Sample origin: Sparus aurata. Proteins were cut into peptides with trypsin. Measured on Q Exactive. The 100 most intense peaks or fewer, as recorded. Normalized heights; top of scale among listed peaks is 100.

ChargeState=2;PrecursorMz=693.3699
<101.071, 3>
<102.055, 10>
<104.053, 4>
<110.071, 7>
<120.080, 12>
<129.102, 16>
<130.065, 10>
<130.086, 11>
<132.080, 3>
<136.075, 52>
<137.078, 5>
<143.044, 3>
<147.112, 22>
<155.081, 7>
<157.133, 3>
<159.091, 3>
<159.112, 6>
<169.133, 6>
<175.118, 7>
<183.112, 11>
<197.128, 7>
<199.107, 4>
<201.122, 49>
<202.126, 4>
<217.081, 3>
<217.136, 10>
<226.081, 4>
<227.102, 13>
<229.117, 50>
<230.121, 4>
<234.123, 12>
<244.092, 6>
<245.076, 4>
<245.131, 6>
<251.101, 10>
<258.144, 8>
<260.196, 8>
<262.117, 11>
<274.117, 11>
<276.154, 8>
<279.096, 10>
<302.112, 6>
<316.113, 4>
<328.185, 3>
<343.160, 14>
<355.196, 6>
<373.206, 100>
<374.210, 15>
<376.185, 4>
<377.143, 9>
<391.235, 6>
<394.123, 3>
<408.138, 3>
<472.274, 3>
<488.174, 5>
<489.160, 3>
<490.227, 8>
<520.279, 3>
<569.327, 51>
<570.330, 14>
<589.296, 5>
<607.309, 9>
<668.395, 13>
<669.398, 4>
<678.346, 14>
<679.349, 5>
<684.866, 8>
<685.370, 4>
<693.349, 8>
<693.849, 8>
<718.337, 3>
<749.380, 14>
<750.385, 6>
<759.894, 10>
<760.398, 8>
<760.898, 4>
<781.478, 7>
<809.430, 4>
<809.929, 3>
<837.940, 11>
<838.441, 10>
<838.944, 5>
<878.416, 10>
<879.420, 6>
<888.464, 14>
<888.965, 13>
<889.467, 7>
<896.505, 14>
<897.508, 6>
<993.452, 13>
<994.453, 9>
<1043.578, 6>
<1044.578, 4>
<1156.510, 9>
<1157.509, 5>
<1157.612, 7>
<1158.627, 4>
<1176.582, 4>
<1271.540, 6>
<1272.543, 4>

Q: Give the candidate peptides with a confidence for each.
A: VENFDLVPVPEK, 99%

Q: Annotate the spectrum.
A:
mz,ion
373.206,y3
569.327,y5
229.117,b2
201.122,a2
147.112,y1
129.102,y1-H2O
374.210,y3 isotope
343.160,b3
896.505,y8
570.330,y5 isotope
668.395,y6
227.102,PE internal
120.080,Imm-F
234.123,NF-CO internal
130.086,y1-NH3
262.117,NF internal
102.055,Imm-E
377.143,NFD internal
490.227,b4
276.154,y2
258.144,y2-H2O
781.478,y7
197.128,VP internal
1157.612,y10
244.092,EN internal
355.196,y3-H2O
897.508,y8 isotope
1043.578,y9
169.133,VP-CO internal
230.121,b2 isotope
669.398,y6 isotope
199.107,PE-CO internal
1044.578,y9 isotope
202.126,a2 isotope
376.185,FDL internal
226.081,EN-H2O internal
718.337,b6
472.274,y4
328.185,DLV internal

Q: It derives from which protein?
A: Gelsolin (GSN, A0A671YZN2), residues 62 to 73.